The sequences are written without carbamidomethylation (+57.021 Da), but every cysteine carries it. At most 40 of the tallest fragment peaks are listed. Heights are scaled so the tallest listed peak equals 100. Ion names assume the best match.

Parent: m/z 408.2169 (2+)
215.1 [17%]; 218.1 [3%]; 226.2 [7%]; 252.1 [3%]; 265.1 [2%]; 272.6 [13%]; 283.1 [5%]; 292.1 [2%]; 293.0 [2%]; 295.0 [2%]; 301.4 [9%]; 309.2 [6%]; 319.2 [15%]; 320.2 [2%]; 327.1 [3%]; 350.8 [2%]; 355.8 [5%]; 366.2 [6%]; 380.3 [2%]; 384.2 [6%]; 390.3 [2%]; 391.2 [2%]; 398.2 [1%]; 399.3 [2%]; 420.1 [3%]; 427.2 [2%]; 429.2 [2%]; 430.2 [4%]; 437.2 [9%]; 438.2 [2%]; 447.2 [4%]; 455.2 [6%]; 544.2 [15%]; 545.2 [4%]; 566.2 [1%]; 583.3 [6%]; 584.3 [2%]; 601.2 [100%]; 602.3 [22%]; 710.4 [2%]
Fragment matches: y2 (218.1), y3 (319.2), y4 (447.2), y5 (544.2), y5++ (272.6), y6 (601.2), y6++ (301.4), y7++ (350.8), b2 (215.1), y4-H2O (429.2), y4-NH3 (430.2), y6-H2O (583.3), parent-H2O++ (399.3), y5 13C (545.2), y6 13C (602.3)
Candidate: DVGPQTAK [confident, 99%]
Modified residues: none | Mass error: +0.9 ppm | Share of listed intensity explained: 72% | Source protein: 2,3-bisphosphoglycerate-independent phosphoglycerate mutase (gpmI, P39773) | Protein's organism: Bacillus subtilis | Neutral mass: 814.419 Da | Residues whose order the peaks leave open: A7-K8

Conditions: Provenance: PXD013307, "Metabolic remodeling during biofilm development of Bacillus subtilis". Organism of origin: Bacillus subtilis subsp. subtilis NCIB 3610 = ATCC 6051 = DSM 10. Experimental condition: strain: NCIB 3610; material: pellicle biofilm cells; time: 28 h. The peptides result from digestion with trypsin. Ion dissociation was performed by HCD. The fragment scans are low resolution (about ±0.5 m/z).